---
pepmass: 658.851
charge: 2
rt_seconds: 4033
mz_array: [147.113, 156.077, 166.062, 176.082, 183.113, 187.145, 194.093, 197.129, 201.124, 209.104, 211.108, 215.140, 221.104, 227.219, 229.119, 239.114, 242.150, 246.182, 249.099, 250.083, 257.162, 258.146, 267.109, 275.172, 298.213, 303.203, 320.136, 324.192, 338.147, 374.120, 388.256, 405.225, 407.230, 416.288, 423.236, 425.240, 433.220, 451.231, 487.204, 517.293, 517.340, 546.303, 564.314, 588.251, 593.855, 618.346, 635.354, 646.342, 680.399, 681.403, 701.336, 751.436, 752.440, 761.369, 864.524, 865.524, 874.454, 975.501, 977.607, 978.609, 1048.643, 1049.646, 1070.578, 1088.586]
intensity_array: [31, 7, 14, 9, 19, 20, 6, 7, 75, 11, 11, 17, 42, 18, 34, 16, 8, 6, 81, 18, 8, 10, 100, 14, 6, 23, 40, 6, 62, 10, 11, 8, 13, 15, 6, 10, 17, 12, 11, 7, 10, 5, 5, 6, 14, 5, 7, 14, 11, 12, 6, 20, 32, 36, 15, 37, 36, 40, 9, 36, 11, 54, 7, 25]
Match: EVLTLDEEIQK, high
Formula: C57H97N13O22; Matched intensity: 30%; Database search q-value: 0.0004; Source protein: Glutamine--fructose-6-phosphate aminotransferase [isomerizing] 1 isoform X1 (gfpt1, A0AC58G7W6); Protein positions: 520-530; Species: Danio rerio; Precursor neutral mass: 1315.687 Da; Order not fixed by the main ion series: E1-V2
Annotation: y1+ (147.11); a2+ (201.12); b2-H2O+ (211.11); b2+ (229.12); y2-H2O+ (257.16); y2-NH3+ (258.15); y2+ (275.17); b3-H2O+ (324.19); internal DEE (374.12); y3+ (388.26); b4-H2O+ (425.24); internal LDEE (487.20); y5+ (646.34); y6+ (761.37); y7+ (874.45); y8+ (975.50); y9-H2O+ (1070.58); y9+ (1088.59)
Likely also present: EHALLAYTLGVK/2 at m/z 657.88, with y2+ (246.18); b2+ (267.11); y3+ (303.20); b3+ (338.15); y4+ (416.29); b4+ (451.23); b5+ (564.31); b6+ (635.35); y6+ (680.40); y7+ (751.44); y8+ (864.52); y9+ (977.61); y10+ (1048.64)

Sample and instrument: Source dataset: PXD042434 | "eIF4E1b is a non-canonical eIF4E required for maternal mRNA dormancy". Species sampled: Danio rerio. Proteolytic enzyme: trypsin. Note that fragmentation was by HCD.